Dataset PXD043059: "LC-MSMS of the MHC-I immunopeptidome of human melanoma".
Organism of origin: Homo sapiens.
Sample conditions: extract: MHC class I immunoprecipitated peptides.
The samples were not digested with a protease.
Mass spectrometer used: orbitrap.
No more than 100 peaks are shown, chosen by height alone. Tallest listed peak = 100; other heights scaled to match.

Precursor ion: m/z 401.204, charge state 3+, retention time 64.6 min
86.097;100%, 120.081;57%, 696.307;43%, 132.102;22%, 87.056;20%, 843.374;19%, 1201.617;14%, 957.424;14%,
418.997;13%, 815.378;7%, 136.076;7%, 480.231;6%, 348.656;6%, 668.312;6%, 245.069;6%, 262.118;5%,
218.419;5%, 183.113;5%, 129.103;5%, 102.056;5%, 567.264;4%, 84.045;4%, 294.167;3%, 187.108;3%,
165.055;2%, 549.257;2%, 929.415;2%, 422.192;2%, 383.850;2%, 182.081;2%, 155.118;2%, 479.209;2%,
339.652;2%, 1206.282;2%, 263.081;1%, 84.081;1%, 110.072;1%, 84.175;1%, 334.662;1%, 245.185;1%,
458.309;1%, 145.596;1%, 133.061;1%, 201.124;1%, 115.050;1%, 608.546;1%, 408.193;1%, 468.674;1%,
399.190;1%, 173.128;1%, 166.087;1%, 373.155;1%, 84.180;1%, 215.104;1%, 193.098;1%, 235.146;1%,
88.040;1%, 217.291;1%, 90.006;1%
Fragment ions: 84.045 -> Imm-E-H2O | 86.097 -> Imm-L/I | 87.056 -> Imm-N | 102.056 -> Imm-E | 110.072 -> Imm-H | 120.081 -> Imm-F | 132.102 -> y1 | 245.185 -> y2 | 262.118 -> internal-FN | 294.167 -> b2 | 339.652 -> b6-H2O++ | 348.656 -> b6++ | 422.192 -> b7++ | 479.209 -> b8++ | 480.231 -> b4 | 549.257 -> b5-H2O | 567.264 -> b5 | 668.312 -> a6 | 696.307 -> b6 | 815.378 -> a7 | 843.374 -> b7 | 957.424 -> b8
Candidates, best first:
1. RHGESEFNLL (prob. 99%)
Elemental formula: C52H80N16O17; Backbone bonds with an ion: 7 of 9; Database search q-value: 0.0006; Source protein: 6-phosphofructo-2-kinase/fructose-2,6-bisphosphatase 2 (PFKFB2, O60825); Location: 256-265; Organism: Homo sapiens; Measured neutral mass: 1200.590 Da